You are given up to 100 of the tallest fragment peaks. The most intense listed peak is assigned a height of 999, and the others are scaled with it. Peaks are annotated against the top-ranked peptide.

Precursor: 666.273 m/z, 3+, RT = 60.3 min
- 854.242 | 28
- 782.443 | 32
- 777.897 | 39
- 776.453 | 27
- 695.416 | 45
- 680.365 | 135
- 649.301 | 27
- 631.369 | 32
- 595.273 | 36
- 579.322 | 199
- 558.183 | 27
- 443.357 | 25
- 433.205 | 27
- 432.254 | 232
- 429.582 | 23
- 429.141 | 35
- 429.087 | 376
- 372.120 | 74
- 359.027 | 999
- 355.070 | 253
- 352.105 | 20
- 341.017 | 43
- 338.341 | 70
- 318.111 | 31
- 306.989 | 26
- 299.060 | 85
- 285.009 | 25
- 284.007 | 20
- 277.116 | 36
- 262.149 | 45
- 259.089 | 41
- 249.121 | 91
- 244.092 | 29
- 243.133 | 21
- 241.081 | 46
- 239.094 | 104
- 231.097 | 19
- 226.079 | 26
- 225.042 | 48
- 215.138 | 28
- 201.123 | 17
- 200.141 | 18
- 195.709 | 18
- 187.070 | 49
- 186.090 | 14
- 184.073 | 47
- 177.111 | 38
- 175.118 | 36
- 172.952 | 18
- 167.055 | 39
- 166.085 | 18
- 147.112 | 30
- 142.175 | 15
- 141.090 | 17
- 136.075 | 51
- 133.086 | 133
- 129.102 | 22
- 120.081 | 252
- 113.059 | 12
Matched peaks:
120.08: immonium F
175.12: y1
241.08: b2
262.15: y2
318.11: internal EMG
372.12: b3
429.14: b4
432.25: y4
558.18: b5
579.32: y5
680.37: y6
Proposed peptide: [Gln->pyro-Glu]-QEMGEEEEENETFGLSR
How sure: 99%
Calculated monoisotopic mass: 1995.8004 Da | Bond coverage: 9 of 16 | Source protein: Nexilin (NEXN, Q0ZGT2) | Precursor neutral mass: 1995.797 Da | Residues whose order the peaks leave open: Q1-E2, E6-E11, G14-L15

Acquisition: The sample was obtained from Homo sapiens. Digestion of the proteins employed trypsin. Peptides were fragmented with HCD.